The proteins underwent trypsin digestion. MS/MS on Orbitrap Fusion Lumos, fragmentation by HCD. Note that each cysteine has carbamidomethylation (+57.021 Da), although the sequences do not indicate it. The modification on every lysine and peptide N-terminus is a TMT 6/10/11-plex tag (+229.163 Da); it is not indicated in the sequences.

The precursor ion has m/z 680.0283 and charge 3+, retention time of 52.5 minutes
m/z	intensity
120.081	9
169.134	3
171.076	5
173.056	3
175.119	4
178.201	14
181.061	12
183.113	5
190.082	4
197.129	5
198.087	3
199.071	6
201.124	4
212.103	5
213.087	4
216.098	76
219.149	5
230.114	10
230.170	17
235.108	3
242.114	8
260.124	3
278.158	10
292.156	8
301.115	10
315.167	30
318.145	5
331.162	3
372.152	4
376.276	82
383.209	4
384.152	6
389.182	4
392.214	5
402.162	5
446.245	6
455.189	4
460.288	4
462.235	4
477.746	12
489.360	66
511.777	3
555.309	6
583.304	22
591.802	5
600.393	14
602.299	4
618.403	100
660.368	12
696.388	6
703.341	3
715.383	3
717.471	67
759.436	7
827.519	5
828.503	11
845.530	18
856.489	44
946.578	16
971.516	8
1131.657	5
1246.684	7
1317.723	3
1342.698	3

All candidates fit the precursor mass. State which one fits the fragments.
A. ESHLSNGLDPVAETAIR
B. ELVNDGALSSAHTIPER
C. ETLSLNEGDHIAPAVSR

The answer is A.

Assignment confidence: 99%
Peak assignments: 175.119 [y1]; 230.170 [cleaved tag]; 292.156 [b3²⁺]; 383.209 [b5-H2O²⁺]; 392.214 [b5²⁺]; 446.245 [b2]; 460.288 [y4]; 477.746 [b7²⁺]; 555.309 [a3]; 583.304 [b3]; 591.802 [b9²⁺]; 660.368 [y6]; 696.388 [b4]; 759.436 [y7]; 856.489 [y8]; 971.516 [y9]; 1342.698 [y13]